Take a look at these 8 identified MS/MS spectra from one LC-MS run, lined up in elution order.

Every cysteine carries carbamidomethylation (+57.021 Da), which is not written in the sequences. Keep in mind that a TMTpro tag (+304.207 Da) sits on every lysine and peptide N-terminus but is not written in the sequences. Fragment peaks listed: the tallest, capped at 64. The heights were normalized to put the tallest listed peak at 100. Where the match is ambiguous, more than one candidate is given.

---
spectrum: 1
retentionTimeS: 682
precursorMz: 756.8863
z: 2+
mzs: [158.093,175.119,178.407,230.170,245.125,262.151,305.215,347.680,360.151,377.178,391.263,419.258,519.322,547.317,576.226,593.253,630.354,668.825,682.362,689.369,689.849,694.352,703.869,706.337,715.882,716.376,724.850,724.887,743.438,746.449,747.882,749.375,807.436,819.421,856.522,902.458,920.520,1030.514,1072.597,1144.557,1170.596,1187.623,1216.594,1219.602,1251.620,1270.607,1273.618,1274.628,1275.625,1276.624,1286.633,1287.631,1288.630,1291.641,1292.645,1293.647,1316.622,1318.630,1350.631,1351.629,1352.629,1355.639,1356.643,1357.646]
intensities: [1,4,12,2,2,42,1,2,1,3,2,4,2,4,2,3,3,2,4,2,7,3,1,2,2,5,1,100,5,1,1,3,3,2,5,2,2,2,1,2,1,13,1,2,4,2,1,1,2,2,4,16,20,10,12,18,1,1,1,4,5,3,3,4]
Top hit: NQM(ox)LISEDSR
Probability: 99%
Matched intensity: 57%
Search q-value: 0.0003
Peaks accounted for: 175.119 [y1 +R], 262.151 [y2 +S], 377.178 [y3 +D], 593.253 [y5 +SE], 706.337 [y6 +I], 819.421 [y7 +L], 419.258 [b1 +N], 547.317 [b2 +Q], 694.352 [b3 +M(ox)], 807.436 [b4 +L], 920.520 [b5 +I], 1251.620 [b8 +SED], 158.093 [y1-NH3], 245.125 [y2-NH3], 360.151 [y3-NH3], 576.226 [y5-NH3], 902.458 [y8-CH4SO], 1030.514 [y9-CH4SO], 630.354 [b3-CH4SO], 743.438 [b4-CH4SO], 856.522 [b5-CH4SO], 1072.597 [b7-CH4SO], 1187.623 [b8-CH4SO], 391.263 [a1], 519.322 [a2], 724.887 [precursor-CH4SO^2], 747.882 [precursor-H2O^2], 305.215 [whole tag]

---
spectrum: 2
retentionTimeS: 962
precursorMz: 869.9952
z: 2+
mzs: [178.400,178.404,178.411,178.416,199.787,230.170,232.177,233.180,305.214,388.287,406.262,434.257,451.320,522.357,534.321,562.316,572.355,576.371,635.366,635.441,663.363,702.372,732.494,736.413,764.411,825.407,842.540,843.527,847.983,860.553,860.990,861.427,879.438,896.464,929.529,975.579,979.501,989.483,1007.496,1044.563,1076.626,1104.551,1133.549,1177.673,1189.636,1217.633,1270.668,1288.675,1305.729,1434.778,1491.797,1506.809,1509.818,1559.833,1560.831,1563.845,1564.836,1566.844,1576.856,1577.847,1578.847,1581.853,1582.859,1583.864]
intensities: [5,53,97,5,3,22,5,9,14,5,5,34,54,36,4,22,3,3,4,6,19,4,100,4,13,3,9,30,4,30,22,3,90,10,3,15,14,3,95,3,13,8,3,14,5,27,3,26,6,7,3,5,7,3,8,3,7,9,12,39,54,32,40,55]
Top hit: EQTTDQPLAK
Probability: 99%
Matched intensity: 57%
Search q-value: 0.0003
Peaks accounted for: 451.320 [y1 +K], 522.357 [y2 +A], 635.441 [y3 +L], 732.494 [y4 +P], 860.553 [y5 +Q], 975.579 [y6 +D], 1076.626 [y7 +T], 1177.673 [y8 +T], 1305.729 [y9 +Q], 434.257 [b1 +E], 562.316 [b2 +Q], 663.363 [b3 +T], 764.411 [b4 +T], 879.438 [b5 +D], 1007.496 [b6 +Q], 1104.551 [b7 +P], 1217.633 [b8 +L], 1288.675 [b9 +A], 843.527 [y5-NH3], 861.427 [b5-H2O], 989.483 [b6-H2O], 1270.668 [b9-H2O], 406.262 [a1], 534.321 [a2], 635.366 [a3], 736.413 [a4], 979.501 [a6], 1189.636 [a8], 860.990 [precursor-H2O^2], 305.214 [whole tag]

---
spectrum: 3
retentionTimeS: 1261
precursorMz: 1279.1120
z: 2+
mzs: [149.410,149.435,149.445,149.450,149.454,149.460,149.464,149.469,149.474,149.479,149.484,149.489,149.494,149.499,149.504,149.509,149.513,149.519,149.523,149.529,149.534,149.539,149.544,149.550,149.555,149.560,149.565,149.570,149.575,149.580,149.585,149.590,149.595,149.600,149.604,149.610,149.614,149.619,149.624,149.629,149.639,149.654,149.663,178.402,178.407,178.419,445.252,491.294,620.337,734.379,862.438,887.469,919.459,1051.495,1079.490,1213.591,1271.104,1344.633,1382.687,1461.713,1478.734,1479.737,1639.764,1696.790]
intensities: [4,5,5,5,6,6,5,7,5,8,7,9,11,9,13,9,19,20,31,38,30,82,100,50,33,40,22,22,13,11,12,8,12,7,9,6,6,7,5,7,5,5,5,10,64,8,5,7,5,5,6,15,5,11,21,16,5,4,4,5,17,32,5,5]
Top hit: WENQGCPPAPNDNNTLAAQR
Probability: 90%
Matched intensity: 13%
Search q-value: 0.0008
Peaks accounted for: 445.252 [y4], 887.469 [y8], 1213.591 [y11 +PND], 1478.734 [y14 +PPA], 491.294 [b1 +W], 620.337 [b2 +E], 734.379 [b3 +N], 862.438 [b4 +Q], 919.459 [b5 +G], 1079.490 [b6 +C], 1344.633 [b9 +PPA], 1461.713 [y14-NH3], 1051.495 [a6]

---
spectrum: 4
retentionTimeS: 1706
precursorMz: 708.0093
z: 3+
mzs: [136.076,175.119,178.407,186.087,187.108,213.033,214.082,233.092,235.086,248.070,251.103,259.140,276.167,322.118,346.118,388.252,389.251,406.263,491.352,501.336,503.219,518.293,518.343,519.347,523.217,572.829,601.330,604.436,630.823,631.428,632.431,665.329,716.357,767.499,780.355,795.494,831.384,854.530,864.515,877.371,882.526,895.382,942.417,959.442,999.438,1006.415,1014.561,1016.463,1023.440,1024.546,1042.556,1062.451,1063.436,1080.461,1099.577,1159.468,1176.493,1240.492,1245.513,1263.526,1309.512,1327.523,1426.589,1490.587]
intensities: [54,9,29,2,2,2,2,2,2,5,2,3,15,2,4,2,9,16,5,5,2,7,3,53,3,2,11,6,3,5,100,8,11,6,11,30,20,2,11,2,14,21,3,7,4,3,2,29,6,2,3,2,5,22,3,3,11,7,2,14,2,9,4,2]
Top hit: TILYSCGQDDM(ox)EITR
Probability: 99%
Matched intensity: 89%
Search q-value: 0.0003
Peaks accounted for: 175.119 [y1 +R], 276.167 [y2 +T], 389.251 [y3 +I], 518.293 [y4 +E], 665.329 [y5 +M(ox)], 780.355 [y6 +D], 895.382 [y7 +D], 1023.440 [y8 +Q], 1080.461 [y9 +G], 1240.492 [y10 +C], 1327.523 [y11 +S], 1490.587 [y12 +Y], 406.263 [b1 +T], 519.347 [b2 +I], 632.431 [b3 +L], 795.494 [b4 +Y], 882.526 [b5 +S], 1042.556 [b6 +C], 1099.577 [b7 +G], 259.140 [y2-NH3], 601.330 [y5-CH4SO], 716.357 [y6-CH4SO], 831.384 [y7-CH4SO], 877.371 [y7-H2O], 959.442 [y8-CH4SO], 1006.415 [y8-NH3], 503.219 [y8-H2O^2], 1016.463 [y9-CH4SO], 1062.451 [y9-H2O], 1063.436 [y9-NH3], 1176.493 [y10-CH4SO], 1263.526 [y11-CH4SO], 1309.512 [y11-H2O], 1426.589 [y12-CH4SO], 501.336 [b2-H2O], 864.515 [b5-H2O], 1024.546 [b6-H2O], 491.352 [a2], 604.436 [a3], 767.499 [a4], 854.530 [a5], 1014.561 [a6], 186.087 [internal-GQ], 233.092 [internal-YS-H2O], 248.070 [internal-SC], 251.103 [internal-YS], 346.118 [internal-CGQ], 136.076 [Y immonium]

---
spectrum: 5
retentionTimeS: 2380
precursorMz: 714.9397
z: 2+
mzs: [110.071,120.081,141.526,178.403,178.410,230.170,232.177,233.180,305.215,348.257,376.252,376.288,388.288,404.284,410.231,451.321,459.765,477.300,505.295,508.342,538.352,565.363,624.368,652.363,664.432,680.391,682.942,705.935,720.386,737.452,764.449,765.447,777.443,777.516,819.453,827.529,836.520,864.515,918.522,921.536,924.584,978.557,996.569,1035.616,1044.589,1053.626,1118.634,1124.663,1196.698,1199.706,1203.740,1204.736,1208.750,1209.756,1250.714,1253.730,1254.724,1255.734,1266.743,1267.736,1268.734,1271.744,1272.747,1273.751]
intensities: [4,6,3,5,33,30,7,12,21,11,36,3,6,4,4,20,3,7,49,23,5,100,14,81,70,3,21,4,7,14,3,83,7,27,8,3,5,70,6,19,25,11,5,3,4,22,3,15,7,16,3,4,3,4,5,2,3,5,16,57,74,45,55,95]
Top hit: AEFIVGGK
Probability: 99%
Matched intensity: 55%
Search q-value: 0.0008
Peaks accounted for: 451.321 [y1 +K], 508.342 [y2 +G], 565.363 [y3 +G], 664.432 [y4 +V], 777.516 [y5 +I], 924.584 [y6 +F], 1053.626 [y7 +E], 376.252 [b1 +A], 505.295 [b2 +E], 652.363 [b3 +F], 765.447 [b4 +I], 864.515 [b5 +V], 921.536 [b6 +G], 978.557 [b7 +G], 1035.616 [y7-H2O], 348.257 [a1], 477.300 [a2], 624.368 [a3], 737.452 [a4], 836.520 [a5], 705.935 [precursor-H2O^2], 120.081 [F immonium], 305.215 [whole tag]

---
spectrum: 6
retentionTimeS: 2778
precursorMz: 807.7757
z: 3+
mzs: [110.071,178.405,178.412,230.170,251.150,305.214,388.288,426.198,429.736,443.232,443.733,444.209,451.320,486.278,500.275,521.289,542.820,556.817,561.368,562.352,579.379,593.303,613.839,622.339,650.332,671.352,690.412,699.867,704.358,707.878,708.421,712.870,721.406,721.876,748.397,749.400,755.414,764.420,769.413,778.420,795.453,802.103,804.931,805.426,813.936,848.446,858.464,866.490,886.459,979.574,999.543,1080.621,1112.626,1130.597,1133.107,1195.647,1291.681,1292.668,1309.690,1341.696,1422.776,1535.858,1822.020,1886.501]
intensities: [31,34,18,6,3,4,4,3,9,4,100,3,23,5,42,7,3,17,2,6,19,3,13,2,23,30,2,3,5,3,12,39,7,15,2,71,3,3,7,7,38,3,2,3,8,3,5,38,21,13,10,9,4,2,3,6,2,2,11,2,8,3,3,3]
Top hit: TDEVHLLNDTLASEQK
Probability: 99%
Matched intensity: 85%
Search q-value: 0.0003
Peaks accounted for: 451.320 [y1 +K], 579.379 [y2 +Q], 708.421 [y3 +E], 795.453 [y4 +S], 866.490 [y5 +A], 979.574 [y6 +L], 1080.621 [y7 +T], 1195.647 [y8 +D], 1309.690 [y9 +N], 1422.776 [y10 +L], 1535.858 [y11 +L], 521.289 [b2 +TD], 650.332 [b3 +E], 749.400 [b4 +V], 886.459 [b5 +H], 443.733 [b5^2], 999.543 [b6 +L], 500.275 [b6^2], 1112.626 [b7 +L], 556.817 [b7^2], 613.839 [b8^2 +N], 1341.696 [b9 +D], 671.352 [b9^2], 721.876 [b10^2 +T], 778.420 [b11^2 +L], 813.936 [b12^2 +A], 561.368 [y2-H2O], 562.352 [y2-NH3], 690.412 [y3-H2O], 1291.681 [y9-H2O], 1292.668 [y9-NH3], 712.870 [b10-H2O^2], 769.413 [b11-H2O^2], 804.931 [b12-H2O^2], 805.426 [b12-NH3^2], 848.446 [b13-H2O^2], 622.339 [a3], 721.406 [a4], 858.464 [a5], 802.103 [precursor-NH3^3], 251.150 [internal-HL], 444.209 [internal-LNDT], 110.071 [H immonium], 305.214 [whole tag]

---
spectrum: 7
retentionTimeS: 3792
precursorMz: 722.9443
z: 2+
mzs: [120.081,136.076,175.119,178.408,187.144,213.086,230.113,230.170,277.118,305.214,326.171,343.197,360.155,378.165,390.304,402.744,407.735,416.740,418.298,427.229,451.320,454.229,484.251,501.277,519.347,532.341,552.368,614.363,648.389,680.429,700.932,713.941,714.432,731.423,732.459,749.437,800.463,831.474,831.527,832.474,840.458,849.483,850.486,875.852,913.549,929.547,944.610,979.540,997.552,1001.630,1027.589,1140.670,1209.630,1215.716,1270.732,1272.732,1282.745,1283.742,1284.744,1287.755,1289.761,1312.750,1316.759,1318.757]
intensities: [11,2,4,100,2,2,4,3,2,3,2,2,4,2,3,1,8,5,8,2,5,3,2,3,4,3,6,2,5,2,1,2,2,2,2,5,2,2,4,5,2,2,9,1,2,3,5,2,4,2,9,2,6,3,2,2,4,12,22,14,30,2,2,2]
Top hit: INLSVLGPATR
Probability: 90%
Matched intensity: 15%
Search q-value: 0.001
Peaks accounted for: 175.119 [y1 +R], 501.277 [y5], 614.363 [y6 +L], 800.463 [y8 +SV], 913.549 [y9 +L], 1027.589 [y10 +N], 418.298 [b1 +I], 532.341 [b2 +N], 732.459 [b4 +LS], 831.527 [b5 +V], 944.610 [b6 +L], 1001.630 [b7 +G], 427.229 [y4-NH3], 484.251 [y5-NH3], 390.304 [a1], 713.941 [precursor-H2O^2], 714.432 [precursor-NH3^2], 305.214 [whole tag]

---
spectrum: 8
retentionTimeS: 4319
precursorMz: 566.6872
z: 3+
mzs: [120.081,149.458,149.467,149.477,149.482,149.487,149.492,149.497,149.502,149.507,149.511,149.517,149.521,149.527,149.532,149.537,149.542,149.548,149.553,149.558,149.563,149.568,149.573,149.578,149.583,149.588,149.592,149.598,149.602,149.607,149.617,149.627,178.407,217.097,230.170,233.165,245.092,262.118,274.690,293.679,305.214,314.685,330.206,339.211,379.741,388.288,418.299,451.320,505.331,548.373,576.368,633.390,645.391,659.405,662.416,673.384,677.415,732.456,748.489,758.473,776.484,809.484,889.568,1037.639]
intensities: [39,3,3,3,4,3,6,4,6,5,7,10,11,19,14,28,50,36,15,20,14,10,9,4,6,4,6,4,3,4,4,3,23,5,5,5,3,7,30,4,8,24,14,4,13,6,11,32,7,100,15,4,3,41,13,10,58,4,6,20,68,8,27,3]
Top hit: LSATVIFNPK
Probability: 99%
Matched intensity: 52%
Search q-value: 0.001
Peaks accounted for: 451.320 [y1 +K], 548.373 [y2 +P], 274.690 [y2^2], 662.416 [y3 +N], 809.484 [y4 +F], 418.299 [b1 +L], 505.331 [b2 +S], 576.368 [b3 +A], 677.415 [b4 +T], 776.484 [b5 +V], 889.568 [b6 +I], 645.391 [y3-NH3], 659.405 [b4-H2O], 758.473 [b5-H2O], 748.489 [a5], 262.118 [internal-FN], 120.081 [F immonium], 305.214 [whole tag]

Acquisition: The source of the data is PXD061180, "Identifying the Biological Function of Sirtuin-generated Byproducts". Taxon: Homo sapiens. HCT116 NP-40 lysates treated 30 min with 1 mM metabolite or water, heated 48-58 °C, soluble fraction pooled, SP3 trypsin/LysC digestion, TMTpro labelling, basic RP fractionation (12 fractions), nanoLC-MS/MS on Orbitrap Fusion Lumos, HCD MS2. Experimental condition: strain: HCT116; material: cell lysate; extract: soluble fraction after 48-58 °C heat gradient; multiplexed treatments: water control, O-acetyl-ADP-ribose, ADP-ribose, nicotinamide, NAD, AMP (1 mM each). Enzyme: trypsin. Data were collected with HCD fragmentation on Orbitrap Fusion Lumos.